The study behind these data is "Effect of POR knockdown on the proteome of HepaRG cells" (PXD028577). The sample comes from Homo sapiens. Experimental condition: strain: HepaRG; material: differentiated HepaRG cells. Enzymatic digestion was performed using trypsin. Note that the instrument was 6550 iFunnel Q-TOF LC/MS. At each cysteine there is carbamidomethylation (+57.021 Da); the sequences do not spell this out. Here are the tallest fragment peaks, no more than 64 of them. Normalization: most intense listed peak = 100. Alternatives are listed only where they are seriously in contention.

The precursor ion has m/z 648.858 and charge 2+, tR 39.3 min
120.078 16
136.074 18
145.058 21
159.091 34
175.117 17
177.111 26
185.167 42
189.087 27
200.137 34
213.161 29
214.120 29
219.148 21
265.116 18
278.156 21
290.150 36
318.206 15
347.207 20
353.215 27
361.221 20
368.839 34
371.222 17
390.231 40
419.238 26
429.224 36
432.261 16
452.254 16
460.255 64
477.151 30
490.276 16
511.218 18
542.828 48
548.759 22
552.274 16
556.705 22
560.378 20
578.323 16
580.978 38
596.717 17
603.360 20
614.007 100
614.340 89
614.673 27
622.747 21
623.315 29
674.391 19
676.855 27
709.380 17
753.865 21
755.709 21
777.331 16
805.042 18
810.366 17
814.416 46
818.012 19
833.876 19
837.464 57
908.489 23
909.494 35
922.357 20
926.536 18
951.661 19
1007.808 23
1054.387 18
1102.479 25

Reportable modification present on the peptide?
The answer is no.

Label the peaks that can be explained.
120.078 = imm. F; 136.074 = imm. Y; 175.117 = y_1; 290.150 = b_3; 419.238 = y_3; 432.261 = a_5; 460.255 = b_5; 490.276 = y_4; 603.360 = y_5; 623.315 = b_6; 674.391 = y_6; 837.464 = y_7; 908.489 = y_8

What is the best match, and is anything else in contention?
* AAFVAYALAFPR | almost certain, 99%

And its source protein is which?
Nicotinate phosphoribosyltransferase (NAPRT, Q6XQN6), residues 270 to 281.

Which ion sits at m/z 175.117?
Ion y_1 is the peak at m/z 175.117: the last residue (R), charge 1+.

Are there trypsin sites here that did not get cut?
No missed cleavages.

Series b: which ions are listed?
b3, b5 and b6.